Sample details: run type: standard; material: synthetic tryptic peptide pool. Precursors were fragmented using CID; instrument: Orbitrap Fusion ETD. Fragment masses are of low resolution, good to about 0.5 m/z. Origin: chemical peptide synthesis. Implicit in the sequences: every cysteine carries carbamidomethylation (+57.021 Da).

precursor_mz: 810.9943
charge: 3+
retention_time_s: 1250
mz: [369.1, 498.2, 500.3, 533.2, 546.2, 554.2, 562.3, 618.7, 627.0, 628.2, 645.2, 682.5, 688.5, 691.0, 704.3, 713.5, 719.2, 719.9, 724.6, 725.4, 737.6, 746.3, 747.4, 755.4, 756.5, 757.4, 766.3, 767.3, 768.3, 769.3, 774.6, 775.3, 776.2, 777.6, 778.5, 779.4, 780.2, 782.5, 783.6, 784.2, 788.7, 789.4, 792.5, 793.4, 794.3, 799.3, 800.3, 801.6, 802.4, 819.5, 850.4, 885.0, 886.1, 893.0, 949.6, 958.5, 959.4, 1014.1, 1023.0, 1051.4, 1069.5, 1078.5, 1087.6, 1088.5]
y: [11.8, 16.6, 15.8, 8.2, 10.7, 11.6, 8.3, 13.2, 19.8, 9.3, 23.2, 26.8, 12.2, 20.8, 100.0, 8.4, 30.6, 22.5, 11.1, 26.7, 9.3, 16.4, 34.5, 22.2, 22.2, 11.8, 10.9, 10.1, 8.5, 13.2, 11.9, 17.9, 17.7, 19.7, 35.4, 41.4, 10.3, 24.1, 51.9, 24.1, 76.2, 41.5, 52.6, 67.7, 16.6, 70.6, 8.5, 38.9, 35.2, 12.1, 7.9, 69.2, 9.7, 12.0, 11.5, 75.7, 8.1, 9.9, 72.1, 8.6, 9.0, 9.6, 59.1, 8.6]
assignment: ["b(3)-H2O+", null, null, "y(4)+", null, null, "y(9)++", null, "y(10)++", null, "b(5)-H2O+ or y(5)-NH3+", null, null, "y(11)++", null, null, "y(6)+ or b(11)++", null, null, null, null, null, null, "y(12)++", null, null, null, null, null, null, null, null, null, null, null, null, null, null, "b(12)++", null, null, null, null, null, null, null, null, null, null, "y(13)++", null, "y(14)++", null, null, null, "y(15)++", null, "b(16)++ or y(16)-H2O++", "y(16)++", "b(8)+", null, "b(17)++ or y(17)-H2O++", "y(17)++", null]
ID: EQEEM[+15.9949]MQEQEEKM[+15.9949]GEQEEK
Match confidence: 0.60
Alternative assignments: EQEEMM[+15.9949]QEQEEKM[+15.9949]GEQEEK [0.35]